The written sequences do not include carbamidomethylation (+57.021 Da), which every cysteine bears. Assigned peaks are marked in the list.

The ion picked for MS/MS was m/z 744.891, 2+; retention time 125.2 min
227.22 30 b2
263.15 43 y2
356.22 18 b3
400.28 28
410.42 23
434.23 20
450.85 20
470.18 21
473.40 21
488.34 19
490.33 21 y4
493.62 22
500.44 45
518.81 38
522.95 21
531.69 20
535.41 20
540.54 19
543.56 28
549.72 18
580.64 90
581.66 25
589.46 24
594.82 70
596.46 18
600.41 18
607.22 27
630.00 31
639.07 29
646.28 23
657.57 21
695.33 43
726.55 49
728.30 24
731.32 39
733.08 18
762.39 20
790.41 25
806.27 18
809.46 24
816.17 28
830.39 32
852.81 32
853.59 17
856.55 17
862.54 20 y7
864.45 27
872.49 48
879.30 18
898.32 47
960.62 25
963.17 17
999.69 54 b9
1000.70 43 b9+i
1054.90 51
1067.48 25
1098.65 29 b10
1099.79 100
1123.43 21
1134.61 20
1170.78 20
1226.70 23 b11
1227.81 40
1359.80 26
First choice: LLEPSSPQFVQML
Estimated confidence: 75%
Runners-up: none found
Neutral mass: 1487.767 Da

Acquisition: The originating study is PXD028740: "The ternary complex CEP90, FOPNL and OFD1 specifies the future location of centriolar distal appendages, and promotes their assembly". Sample organism: Homo sapiens. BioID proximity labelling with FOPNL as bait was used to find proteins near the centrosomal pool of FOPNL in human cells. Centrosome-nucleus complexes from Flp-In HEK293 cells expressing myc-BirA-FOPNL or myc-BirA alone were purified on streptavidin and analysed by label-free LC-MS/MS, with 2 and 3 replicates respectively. Recorded for this sample: strain: HEK293 Flp-In T-REx; material: centrosome-nucleus complexes; extract: streptavidin pull-down (BioID). The digest was prepared with trypsin. The mass spectrometer used was Orbitrap Fusion, with CID as the fragmentation method. Expect fragment mass errors of up to 0.5 m/z.